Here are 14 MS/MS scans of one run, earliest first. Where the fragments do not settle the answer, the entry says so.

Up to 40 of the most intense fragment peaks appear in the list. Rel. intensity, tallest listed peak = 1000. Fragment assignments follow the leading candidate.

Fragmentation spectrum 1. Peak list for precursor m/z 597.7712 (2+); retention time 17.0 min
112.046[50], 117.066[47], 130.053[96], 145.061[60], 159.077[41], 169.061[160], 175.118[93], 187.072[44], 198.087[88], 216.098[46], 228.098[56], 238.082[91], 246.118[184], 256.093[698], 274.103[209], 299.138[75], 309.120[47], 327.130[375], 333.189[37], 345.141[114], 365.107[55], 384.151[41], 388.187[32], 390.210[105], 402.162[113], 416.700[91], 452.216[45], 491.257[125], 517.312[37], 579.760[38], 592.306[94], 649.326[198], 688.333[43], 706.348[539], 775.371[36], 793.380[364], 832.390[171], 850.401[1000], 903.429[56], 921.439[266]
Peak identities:
mz,ion
175.118,y(1) +R
333.189,y(3) +SA
390.210,y(4) +G
491.257,y(5) +T
592.306,y(6) +T
649.326,y(7) +G
706.348,y(8) +G
793.380,y(9) +S
850.401,y(10) +G
921.439,y(11) +A
187.072,b(2) +[+42.0106]-SG
274.103,b(3) +S
345.141,b(4) +A
402.162,b(5) +G
688.333,y(8)-H2O
775.371,y(9)-H2O
388.187,y(9)-H2O++
832.390,y(10)-H2O
416.700,y(10)-H2O++
903.429,y(11)-H2O
452.216,y(11)-H2O++
169.061,b(2)-H2O
256.093,b(3)-H2O
327.130,b(4)-H2O
384.151,b(5)-H2O
159.077,a(2)
117.066,internal GS-CO
145.061,internal GS
198.087,internal GSA-H2O
216.098,internal GSA
Top candidate: [+42.0106]-SGSAGSGGTTGSAR [confident]
Chemical formula: C44H75N17O22; Precursor error: +0.5 ppm; Source protein: Eukaryotic initiation factor 4A-III (EIF4A3, Q5ZM36)

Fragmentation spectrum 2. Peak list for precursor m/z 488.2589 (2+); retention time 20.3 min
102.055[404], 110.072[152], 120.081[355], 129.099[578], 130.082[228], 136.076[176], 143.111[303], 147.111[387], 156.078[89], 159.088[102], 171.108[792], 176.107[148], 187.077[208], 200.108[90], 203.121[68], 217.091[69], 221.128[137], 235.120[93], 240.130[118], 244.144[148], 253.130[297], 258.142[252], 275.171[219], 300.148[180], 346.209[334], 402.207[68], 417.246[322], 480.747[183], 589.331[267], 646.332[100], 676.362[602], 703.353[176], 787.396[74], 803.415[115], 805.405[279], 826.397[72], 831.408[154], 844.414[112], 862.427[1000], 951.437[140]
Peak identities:
mz,ion
147.111,y(1) +K
275.171,y(2) +Q
346.209,y(3) +A
417.246,y(4) +A
589.331,y(6) +TA
676.362,y(7) +S
805.405,y(8) +E
862.427,y(9) +G
258.142,y(2)-NH3
787.396,y(8)-H2O
844.414,y(9)-H2O
102.055,imm(E)
Top candidate: LGESTAAAQK [confident]
Chemical formula: C40H70N12O16; Precursor error: -0.0 ppm; Source protein: Sidoreflexin (SFXN3, A0A8V0Z3V5)

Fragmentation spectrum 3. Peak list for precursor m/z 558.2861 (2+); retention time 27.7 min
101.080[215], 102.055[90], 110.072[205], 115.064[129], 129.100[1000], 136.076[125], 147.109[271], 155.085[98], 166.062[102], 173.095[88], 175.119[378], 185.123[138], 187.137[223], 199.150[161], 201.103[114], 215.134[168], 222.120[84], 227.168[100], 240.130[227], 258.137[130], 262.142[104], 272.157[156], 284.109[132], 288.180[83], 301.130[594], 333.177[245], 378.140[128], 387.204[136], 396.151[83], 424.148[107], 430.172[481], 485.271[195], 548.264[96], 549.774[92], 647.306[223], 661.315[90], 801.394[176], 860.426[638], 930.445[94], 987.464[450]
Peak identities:
mz,ion
175.119,y(1) +R
801.394,y(7)
930.445,y(8) +E
987.464,y(9) +G
549.774,precursor-NH3++
102.055,imm(E)
Top candidate: KGESGQAWPR [likely] or KGEQLM[+15.9949]THR [unlikely]

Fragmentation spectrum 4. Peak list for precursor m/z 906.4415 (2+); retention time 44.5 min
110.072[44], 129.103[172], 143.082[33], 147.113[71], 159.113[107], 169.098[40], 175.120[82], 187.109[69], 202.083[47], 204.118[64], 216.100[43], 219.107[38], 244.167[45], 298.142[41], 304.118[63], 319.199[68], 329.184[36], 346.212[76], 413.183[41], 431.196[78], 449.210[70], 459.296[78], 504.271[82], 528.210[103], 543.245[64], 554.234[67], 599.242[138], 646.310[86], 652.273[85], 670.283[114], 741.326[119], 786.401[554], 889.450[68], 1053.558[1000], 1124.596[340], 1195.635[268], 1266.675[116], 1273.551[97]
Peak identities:
mz,ion
147.113,y(1) +K
244.167,y(2) +P
786.401,y(8)
1053.558,y(11) +PAV
1124.596,y(12) +A
1195.635,y(13) +A
1266.675,y(14) +A
129.103,y(1)-H2O
528.210,b(7)-H2O
599.242,b(8)-H2O
670.283,b(9)-H2O
741.326,b(10)-H2O
216.100,a(3)
143.082,internal AA
169.098,internal AP
202.083,internal GSG
298.142,internal PEA
543.245,internal PEASAS
Top candidate: ADGSGGTAAAPAVPEASASPK [probable]
Chemical formula: C75H122N22O30; Precursor error: -0.7 ppm

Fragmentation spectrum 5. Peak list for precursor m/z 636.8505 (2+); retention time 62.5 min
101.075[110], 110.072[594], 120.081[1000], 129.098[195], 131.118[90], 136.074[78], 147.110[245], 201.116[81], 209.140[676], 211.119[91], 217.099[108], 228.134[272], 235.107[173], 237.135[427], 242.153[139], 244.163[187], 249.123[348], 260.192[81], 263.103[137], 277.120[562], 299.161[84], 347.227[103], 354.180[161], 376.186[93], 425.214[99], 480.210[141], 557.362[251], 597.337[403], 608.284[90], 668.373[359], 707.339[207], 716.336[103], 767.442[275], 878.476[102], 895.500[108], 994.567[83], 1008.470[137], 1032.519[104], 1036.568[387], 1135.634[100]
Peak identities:
mz,ion
147.110,y(1) +K
260.192,y(2) +L
347.227,y(3) +S
557.362,y(5) +PL
1036.568,y(9)
1135.634,y(10) +V
237.135,b(2) +HV
716.336,b(6)
209.140,a(2)
480.210,internal SYQT
110.072,imm(H)
136.074,imm(Y)
Top candidate: HVSYQTPLSLK [confident]
Chemical formula: C58H93N15O17; Precursor error: -0.7 ppm; Source protein: Adenosine deaminase (ADA, Q5ZKP6)

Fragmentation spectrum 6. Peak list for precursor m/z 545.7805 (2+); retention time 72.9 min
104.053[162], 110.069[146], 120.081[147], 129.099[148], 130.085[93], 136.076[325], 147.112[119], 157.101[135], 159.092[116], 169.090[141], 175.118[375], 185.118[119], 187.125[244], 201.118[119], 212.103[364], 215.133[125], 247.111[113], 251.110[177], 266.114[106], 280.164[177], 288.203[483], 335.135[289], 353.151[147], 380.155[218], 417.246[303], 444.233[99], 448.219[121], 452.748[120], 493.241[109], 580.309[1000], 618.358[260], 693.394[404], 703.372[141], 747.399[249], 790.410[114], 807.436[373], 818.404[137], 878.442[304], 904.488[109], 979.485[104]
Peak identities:
mz,ion
175.118,y(1) +R
288.203,y(2) +L
417.246,y(3) +E
580.309,y(4) +Y
693.394,y(5) +I
807.436,y(6) +N
904.488,y(7) +P
452.748,y(7)++
790.410,y(6)-NH3
444.233,y(7)-NH3++
266.114,b(3)-H2O
380.155,b(4)-H2O
493.241,b(5)-H2O
212.103,internal PN
136.076,imm(Y)
Top candidate: EGPNIYELR [confident]
Chemical formula: C48H75N13O16; Precursor error: +0.9 ppm

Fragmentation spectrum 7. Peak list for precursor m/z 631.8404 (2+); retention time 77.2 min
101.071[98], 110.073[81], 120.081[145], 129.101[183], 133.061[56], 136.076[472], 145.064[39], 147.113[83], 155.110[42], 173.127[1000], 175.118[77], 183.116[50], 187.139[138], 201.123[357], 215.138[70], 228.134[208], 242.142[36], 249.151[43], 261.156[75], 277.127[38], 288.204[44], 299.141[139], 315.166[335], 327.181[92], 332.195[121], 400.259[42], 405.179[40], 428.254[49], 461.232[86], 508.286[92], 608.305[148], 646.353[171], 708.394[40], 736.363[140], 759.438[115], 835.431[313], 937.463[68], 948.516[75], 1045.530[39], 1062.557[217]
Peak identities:
mz,ion
147.113,y(1) +K
261.156,y(2) +N
332.195,y(3) +A
461.232,y(4) +E
608.305,y(5) +F
736.363,y(6) +Q
835.431,y(7) +V
948.516,y(8) +I
1062.557,y(9) +N
201.123,b(2) +TV
315.166,b(3) +N
428.254,b(4) +I
129.101,y(1)-H2O
1045.530,y(9)-NH3
173.127,a(2)
400.259,a(4)
228.134,internal NI
405.179,internal QFE
101.071,imm(Q)
120.081,imm(F)
Top candidate: TVNIVQFEANK [confident]
Chemical formula: C56H91N15O18; Precursor error: -0.3 ppm; Source protein: Glycine--tRNA ligase (RCJMB04_34b10, Q5ZHR4)

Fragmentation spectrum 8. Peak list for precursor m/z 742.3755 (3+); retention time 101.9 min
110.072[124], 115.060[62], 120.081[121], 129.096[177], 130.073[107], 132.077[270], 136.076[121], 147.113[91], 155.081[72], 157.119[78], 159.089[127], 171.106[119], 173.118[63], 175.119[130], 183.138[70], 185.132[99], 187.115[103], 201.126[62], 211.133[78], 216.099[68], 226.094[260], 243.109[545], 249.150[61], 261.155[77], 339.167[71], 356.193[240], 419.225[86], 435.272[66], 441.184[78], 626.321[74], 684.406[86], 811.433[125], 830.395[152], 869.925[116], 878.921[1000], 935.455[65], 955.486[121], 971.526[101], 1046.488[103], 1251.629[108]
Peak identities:
mz,ion
147.113,y(1) +K
261.155,y(2) +N
419.225,y(4) +GT
830.395,y(15)++
878.921,y(16)++ +P
935.455,y(17)++ +L
243.109,b(2) +NQ
356.193,b(3) +I
339.167,b(3)-NH3
216.099,internal TN
110.072,imm(H)
Top candidate: NQILPPMDHSTISLQMGTNK [probable]
Chemical formula: C94H157N27O31S2; Precursor error: +3.0 ppm; Source protein: Calponin (CNN2, A0A8V1ABH4)

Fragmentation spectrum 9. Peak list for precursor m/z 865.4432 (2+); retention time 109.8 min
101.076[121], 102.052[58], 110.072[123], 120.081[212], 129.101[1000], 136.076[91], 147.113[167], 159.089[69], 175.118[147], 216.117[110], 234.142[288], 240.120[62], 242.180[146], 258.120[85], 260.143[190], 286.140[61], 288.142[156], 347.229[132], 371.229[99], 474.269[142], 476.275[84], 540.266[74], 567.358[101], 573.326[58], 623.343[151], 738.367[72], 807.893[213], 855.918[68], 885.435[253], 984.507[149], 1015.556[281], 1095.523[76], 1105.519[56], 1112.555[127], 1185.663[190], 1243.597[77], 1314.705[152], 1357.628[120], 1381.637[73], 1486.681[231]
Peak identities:
mz,ion
175.118,y(1) +R
474.269,y(4) +AID
1015.556,y(9)
1185.663,y(11) +GI
1314.705,y(12) +E
260.143,a(2)
Top candidate: TWQEGISNQLVAIDR [probable]
Chemical formula: C75H120N22O25; Precursor error: -4.4 ppm; Source protein: Macrophage-expressed gene 1 protein (MPEG1, A0A8V1A5A2)

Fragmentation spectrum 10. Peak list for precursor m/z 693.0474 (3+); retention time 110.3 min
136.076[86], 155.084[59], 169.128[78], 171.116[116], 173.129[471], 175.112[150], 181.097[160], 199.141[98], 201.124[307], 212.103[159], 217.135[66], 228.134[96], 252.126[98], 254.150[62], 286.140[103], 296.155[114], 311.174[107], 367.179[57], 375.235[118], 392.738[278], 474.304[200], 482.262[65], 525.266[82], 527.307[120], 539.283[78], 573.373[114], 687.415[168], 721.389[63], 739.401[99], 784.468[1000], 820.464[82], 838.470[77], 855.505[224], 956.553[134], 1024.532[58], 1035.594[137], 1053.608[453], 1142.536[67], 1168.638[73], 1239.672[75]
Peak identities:
mz,ion
375.235,y(3) +VTR
474.304,y(4) +V
573.373,y(5) +V
687.415,y(6) +N
784.468,y(7) +P
392.738,y(7)++
855.505,y(8) +A
956.553,y(9) +T
1053.608,y(10) +P
527.307,y(10)++
1168.638,y(11) +D
1239.672,y(12) +A
201.124,b(2) +SL
739.401,b(8)
838.470,b(9) +V
1024.532,b(11) +AD
1035.594,y(10)-H2O
525.266,b(6)-H2O
721.389,b(8)-H2O
820.464,b(9)-H2O
173.129,a(2)
155.084,internal GP
212.103,internal PN
254.150,internal GPV
286.140,internal LGD
311.174,internal PNV
482.262,internal PVVAD
Top candidate: SLLGDGPVVADPTAPNVVVTR [confident]
Chemical formula: C91H153N25O30; Precursor error: -0.6 ppm; Source protein: Rho GDP dissociation inhibitor beta (ARHGDIB, F1NLT8)

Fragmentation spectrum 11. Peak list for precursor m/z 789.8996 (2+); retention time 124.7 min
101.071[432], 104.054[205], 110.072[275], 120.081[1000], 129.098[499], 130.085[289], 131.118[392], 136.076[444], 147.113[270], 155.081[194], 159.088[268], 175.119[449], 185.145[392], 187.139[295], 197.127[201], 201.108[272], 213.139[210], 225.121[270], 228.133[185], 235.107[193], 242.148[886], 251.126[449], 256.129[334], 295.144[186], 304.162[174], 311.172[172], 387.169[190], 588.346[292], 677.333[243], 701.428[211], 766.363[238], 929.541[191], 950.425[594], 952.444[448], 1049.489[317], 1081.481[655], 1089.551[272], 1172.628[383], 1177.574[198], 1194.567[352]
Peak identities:
mz,ion
175.119,y(1) +R
588.346,y(5)
701.428,y(6) +L
929.541,y(8) +DL
1172.628,y(10) +NE
101.071,imm(Q)
104.054,imm(M)
120.081,imm(F)
Top candidate: MFQNEDLLSNIVR [probable]
Chemical formula: C68H111N19O22S; Precursor error: -1.6 ppm; Source protein: DNA-dependent protein kinase catalytic subunit (PRKDC, Q8QGX4)

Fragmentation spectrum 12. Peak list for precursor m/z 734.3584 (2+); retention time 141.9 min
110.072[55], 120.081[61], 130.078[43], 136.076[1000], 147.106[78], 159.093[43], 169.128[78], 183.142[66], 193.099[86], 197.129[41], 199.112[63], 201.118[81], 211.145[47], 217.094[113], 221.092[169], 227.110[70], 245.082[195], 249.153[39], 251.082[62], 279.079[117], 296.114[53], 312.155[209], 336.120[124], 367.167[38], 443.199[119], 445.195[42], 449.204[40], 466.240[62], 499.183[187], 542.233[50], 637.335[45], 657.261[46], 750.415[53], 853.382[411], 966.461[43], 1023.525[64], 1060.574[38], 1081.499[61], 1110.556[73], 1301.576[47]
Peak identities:
mz,ion
637.335,y(5)
750.415,y(6) +I
1023.525,y(8) +SW
1110.556,y(9) +S
445.195,b(4)
120.081,imm(F)
159.093,imm(W)
Top candidate: DELSSWIQQSFK [probable]
Chemical formula: C66H98N16O22; Precursor error: -1.3 ppm; Source protein: Reticulocalbin-2 (RCN2, A0A8V0ZZ91)

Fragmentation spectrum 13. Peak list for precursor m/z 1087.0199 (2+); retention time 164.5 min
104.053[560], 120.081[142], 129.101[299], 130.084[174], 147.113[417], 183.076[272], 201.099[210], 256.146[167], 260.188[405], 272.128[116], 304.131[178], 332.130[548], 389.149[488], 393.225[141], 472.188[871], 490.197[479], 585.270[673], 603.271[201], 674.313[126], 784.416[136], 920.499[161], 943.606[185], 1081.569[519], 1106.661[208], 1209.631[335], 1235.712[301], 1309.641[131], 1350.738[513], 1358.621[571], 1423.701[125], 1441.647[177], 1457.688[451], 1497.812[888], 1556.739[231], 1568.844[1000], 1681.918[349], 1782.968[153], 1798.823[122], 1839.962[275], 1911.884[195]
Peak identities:
mz,ion
393.225,y(3) +FAR
1081.569,y(9)
1209.631,y(11) +GA
1358.621,y(12) +C[+45.9877]
1457.688,y(13) +V
120.081,imm(F)
Top candidate: LSADTEVVC[+45.9877]GAPSIYLDFAR [probable]
Chemical formula: C95H149N23O31S2; Precursor error: +1.0 ppm; Source protein: Triosephosphate isomerase (TPI1, P00940)

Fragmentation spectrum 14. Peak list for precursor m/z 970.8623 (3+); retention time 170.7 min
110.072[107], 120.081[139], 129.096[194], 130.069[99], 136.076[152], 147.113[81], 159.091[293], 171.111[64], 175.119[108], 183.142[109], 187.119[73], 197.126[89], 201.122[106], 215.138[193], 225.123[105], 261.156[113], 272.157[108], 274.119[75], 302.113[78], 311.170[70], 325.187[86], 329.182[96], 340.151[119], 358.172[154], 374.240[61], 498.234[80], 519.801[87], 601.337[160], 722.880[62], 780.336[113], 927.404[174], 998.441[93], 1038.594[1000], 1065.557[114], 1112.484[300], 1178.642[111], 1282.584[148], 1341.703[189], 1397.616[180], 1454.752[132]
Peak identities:
mz,ion
175.119,y(1) +R
601.337,y(5)
1038.594,y(9)
519.801,y(9)++
215.138,b(2) +LT
329.182,b(3) +N
722.880,b(13)++
197.126,b(2)-H2O
311.170,b(3)-H2O
325.187,internal PLN
110.072,imm(H)
136.076,imm(Y)
Top candidate: LTNLAYLYLGHNALESVPLNLPESLR [possible]

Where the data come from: Species sampled: Gallus gallus. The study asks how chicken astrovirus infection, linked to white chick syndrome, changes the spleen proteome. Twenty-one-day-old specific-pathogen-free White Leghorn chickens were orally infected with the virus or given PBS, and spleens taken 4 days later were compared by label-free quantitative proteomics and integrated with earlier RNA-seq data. Experimental condition: strain: specific-pathogen-free White Leghorn; material: spleen; time: 4 days post-infection. Digestion protease: trypsin. Instrument: Q Exactive.